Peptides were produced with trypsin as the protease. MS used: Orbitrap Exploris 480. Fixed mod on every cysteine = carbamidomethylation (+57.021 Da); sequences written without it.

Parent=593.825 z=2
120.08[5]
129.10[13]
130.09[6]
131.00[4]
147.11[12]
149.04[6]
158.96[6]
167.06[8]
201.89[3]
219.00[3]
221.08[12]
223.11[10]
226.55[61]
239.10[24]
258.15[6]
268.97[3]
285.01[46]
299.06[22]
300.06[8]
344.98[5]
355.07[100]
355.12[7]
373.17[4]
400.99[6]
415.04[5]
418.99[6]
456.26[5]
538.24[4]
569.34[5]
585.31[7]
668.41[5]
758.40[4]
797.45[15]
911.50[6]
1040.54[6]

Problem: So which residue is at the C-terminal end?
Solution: K = lysine.

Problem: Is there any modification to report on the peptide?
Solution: Nope.

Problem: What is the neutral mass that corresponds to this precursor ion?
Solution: Mass (neutral) 1185.635 Da, computed as (m/z − 1.00728) × 2.

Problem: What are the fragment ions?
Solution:
y1-H2O	129.10
y1-NH3	130.09
y1	147.11
y2-H2O	258.15
y3-NH3	373.17
b4	456.26
b5	569.34
precursor-NH3^2	585.31
b6	668.41
b7	797.45
b8	911.50
b9	1040.54

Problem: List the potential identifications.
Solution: RAIDLVENEK 0.99